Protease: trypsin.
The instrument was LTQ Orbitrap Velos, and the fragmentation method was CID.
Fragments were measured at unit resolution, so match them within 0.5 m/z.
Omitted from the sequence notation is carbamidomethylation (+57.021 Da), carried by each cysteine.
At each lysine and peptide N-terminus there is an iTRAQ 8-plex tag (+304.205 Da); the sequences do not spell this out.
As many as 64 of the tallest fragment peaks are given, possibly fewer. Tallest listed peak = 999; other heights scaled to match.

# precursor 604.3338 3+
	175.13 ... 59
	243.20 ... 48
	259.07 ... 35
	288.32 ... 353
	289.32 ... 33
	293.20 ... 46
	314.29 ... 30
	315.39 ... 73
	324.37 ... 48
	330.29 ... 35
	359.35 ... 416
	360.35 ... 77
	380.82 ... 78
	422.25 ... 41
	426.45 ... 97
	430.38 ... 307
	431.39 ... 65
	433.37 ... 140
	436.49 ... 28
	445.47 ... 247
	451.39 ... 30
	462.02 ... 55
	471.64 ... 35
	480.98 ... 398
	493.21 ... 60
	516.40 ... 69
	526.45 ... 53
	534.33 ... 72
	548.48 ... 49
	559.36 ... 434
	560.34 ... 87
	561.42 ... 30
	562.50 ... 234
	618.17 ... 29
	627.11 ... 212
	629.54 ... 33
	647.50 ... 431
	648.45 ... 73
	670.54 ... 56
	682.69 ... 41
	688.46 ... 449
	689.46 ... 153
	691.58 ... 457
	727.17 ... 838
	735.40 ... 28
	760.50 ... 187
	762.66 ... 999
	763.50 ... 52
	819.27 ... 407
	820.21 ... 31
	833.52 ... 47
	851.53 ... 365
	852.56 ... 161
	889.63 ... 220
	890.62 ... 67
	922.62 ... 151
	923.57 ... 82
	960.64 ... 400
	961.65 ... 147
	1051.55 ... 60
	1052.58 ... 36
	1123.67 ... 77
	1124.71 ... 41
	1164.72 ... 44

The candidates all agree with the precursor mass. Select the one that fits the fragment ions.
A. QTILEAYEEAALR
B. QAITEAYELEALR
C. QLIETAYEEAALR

(A)

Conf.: 0.99
What each peak is: [(175.13, "y1"), (288.32, "y2"), (359.35, "y3"), (360.35, "y3 isotope"), (426.45, "y7++"), (430.38, "y4"), (431.39, "y4 isotope"), (433.37, "b1"), (445.47, "b5++"), (462.02, "y8++"), (480.98, "b6++"), (516.40, "b2-H2O"), (526.45, "y9++"), (534.33, "b2"), (559.36, "y5"), (560.34, "y5 isotope"), (562.50, "b7++"), (627.11, "b8++"), (629.54, "b3-H2O"), (647.50, "b3"), (648.45, "b3 isotope"), (688.46, "y6"), (689.46, "y6 isotope"), (691.58, "b9++"), (727.17, "b10++"), (760.50, "b4"), (762.66, "b11++"), (819.27, "b12++"), (833.52, "y7-H2O"), (851.53, "y7"), (852.56, "y7 isotope"), (889.63, "b5"), (890.62, "b5 isotope"), (922.62, "y8"), (923.57, "y8 isotope"), (960.64, "b6"), (961.65, "b6 isotope"), (1051.55, "y9"), (1052.58, "y9 isotope"), (1123.67, "b7"), (1124.71, "b7 isotope"), (1164.72, "y10")]